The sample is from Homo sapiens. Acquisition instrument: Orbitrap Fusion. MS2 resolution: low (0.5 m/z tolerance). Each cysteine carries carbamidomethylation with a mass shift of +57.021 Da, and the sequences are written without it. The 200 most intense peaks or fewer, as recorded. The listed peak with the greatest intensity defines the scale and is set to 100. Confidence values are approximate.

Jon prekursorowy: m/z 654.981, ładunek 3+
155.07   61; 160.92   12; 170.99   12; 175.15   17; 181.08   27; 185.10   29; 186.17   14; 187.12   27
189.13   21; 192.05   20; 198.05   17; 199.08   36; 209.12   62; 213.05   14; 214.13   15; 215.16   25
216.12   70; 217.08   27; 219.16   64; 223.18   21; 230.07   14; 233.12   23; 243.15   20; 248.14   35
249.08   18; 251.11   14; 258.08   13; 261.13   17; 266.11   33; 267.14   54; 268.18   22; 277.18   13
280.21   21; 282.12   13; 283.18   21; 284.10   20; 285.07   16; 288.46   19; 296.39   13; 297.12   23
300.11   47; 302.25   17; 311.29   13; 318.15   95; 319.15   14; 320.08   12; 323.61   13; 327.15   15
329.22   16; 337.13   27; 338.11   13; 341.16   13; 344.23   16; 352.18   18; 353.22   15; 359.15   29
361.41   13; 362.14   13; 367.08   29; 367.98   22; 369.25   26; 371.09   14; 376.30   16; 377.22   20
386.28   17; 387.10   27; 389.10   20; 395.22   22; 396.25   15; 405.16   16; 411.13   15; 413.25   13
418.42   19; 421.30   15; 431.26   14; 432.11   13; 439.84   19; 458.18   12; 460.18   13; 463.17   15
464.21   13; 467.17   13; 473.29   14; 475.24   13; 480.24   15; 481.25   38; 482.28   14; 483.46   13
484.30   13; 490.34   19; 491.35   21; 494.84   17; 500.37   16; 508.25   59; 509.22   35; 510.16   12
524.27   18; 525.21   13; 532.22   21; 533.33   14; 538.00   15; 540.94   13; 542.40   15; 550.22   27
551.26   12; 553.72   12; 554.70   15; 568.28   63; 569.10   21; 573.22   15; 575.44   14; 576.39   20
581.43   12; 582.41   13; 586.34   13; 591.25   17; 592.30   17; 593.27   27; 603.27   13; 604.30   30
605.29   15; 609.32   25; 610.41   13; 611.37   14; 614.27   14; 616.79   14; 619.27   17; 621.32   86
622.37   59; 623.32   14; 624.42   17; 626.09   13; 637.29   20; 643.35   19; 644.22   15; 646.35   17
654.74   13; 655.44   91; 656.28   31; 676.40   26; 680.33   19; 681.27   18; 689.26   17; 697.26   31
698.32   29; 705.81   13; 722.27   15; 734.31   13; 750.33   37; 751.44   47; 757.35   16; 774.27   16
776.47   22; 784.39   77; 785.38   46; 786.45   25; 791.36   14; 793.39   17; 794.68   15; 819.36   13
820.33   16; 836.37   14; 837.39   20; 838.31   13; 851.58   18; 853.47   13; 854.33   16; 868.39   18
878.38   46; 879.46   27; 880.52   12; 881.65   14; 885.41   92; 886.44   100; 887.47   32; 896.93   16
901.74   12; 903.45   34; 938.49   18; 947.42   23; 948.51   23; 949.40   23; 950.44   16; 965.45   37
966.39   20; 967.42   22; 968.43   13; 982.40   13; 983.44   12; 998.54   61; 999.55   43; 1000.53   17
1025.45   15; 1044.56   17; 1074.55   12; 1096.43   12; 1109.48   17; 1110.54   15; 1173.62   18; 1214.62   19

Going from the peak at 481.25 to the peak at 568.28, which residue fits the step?
A gap of 87.03 fits serine (S), residue mass 87.03.

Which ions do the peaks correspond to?
155.07 → y1
181.08 → a2
209.12 → b2
300.11 → y2-H2O
318.15 → y2
337.13 → b3
481.25 → y3
482.28 → y3 13C
508.25 → b5
568.28 → y4
569.10 → y4 13C
603.27 → b6-H2O
604.30 → b6-NH3
605.29 → b6-NH3 13C
621.32 → b6
697.26 → y5
750.33 → b7
784.39 → y6
837.39 → b8
838.31 → b8 13C
878.38 → y15 2+
885.41 → y7
965.45 → b9
966.39 → b9 13C
998.54 → y8
999.55 → y8 13C

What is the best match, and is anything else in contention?
  AHQGNLESQLTSESYYK(+8.01): near certain

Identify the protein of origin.
52 kDa repressor of the inhibitor of the protein kinase (THAP12, O43422), residues 559 to 575.

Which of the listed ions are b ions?
b2, b3, b5, b6, b7, b8 and b9.

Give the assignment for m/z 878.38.
m/z 878.38 is labelled y15 2+, which refers to the last 15 residues (QGNLESQLTSESYYK), charge 2+.

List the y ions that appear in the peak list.
y1, y2, y3, y4, y5, y6, y7, y8 and y15.